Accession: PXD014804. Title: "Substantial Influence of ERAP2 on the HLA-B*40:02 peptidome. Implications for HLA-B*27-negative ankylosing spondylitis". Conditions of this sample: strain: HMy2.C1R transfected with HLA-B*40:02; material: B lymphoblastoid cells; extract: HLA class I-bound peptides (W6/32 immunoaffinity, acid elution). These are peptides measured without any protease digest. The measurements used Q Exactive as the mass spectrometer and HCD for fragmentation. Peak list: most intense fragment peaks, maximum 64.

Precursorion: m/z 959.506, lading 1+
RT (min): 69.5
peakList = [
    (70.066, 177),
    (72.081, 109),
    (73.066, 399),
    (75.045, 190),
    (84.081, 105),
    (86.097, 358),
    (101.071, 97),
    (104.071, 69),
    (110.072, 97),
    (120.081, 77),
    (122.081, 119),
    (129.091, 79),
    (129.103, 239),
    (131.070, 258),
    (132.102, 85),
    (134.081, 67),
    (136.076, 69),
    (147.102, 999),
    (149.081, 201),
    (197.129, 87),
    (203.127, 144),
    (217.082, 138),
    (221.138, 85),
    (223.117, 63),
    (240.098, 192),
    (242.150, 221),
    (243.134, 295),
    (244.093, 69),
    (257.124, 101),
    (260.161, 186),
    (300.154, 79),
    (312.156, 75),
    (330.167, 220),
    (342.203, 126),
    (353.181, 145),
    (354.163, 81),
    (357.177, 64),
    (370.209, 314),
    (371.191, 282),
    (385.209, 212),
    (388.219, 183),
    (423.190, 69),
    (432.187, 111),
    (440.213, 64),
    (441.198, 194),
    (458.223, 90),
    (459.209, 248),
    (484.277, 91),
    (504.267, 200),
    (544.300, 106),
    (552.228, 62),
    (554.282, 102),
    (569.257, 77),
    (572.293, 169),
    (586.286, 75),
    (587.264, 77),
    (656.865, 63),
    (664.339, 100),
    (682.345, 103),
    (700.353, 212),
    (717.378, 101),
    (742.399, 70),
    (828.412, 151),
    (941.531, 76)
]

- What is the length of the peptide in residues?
  A total of 8 residues.

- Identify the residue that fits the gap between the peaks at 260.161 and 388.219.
  The separation is 128.058, consistent with glutamine (Q) at residue mass 128.059.

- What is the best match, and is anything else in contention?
  LESELQQL
Confidence: 0.99

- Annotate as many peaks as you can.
  immonium L/I 86.097, immonium Q 101.071, y1 132.102, y2-H2O 242.150, b2 243.134, y2 260.161, b3 330.167, internal ELQ-H2O 353.181, y3-H2O 370.209, internal ELQ 371.191, y3 388.219, b4-H2O 441.198, internal SELQ 458.223, b4 459.209, y4-NH3 484.277, a5 544.300, b5-H2O 554.282, b5 572.293, b6-H2O 682.345, b6 700.353, y6 717.378, b7 828.412

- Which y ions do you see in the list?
  y1, y2, y3 and y6.

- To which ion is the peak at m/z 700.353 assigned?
  For m/z 700.353, the assignment is b6: the first 6 residues (LESELQ), charge 1+.